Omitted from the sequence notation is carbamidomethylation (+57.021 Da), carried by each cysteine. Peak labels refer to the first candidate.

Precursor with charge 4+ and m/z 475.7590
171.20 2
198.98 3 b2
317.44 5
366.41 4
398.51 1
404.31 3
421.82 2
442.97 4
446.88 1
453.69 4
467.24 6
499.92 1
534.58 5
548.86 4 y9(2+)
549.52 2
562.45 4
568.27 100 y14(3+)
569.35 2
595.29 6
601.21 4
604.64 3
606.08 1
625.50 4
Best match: VVTFDKNPDNHPYLLK 99%
Mods: none
Monoisotopic mass: 1898.9890 Da
Mass error: +9.4 ppm
Observed mass: 1899.007 Da

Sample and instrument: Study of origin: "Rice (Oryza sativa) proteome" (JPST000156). The sample is from Oryza sativa. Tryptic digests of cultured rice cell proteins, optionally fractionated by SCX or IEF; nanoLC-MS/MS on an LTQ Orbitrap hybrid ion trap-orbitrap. Sample conditions: material: undifferentiated cultured cells; extract: tryptic digest; fraction: IEF fraction 5. Proteins were cut into peptides with trypsin. The measurements were made on LTQ Orbitrap. The fragment scans are low resolution (about ±0.5 m/z).